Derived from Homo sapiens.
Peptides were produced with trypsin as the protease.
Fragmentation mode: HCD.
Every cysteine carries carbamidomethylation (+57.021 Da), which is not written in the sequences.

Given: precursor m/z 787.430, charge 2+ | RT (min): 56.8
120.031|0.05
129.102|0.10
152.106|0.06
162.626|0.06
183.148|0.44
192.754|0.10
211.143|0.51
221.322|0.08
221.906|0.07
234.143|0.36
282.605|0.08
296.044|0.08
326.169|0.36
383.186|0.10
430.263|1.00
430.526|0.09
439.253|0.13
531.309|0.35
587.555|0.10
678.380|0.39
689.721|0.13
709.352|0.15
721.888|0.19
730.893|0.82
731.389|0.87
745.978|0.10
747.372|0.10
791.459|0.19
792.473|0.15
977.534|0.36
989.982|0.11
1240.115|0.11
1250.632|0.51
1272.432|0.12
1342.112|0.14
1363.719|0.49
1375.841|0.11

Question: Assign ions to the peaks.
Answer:
234.14  y2 +SK
430.26  y4 +PV
531.31  y5 +T
678.38  y6 +F
791.46  y7 +L
977.53  y8 +W
1250.63  y11 +N(+0.98)GT
1363.72  y12 +L
730.89  y13++ +P
211.14  b2 +IP
439.25  b4 +LN(+0.98)
129.10  y1-H2O
721.89  y13-H2O++
183.15  a2
326.17  internal-PLN(+0.98)
731.39  y13++ isotope

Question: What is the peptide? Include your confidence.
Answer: IPLN(+0.98)GTWLFTPVSK
Probability: 99%

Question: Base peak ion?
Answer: The peak at m/z 430.263 is the ion y4, which here means the last 4 residues (PVSK), charge 1+.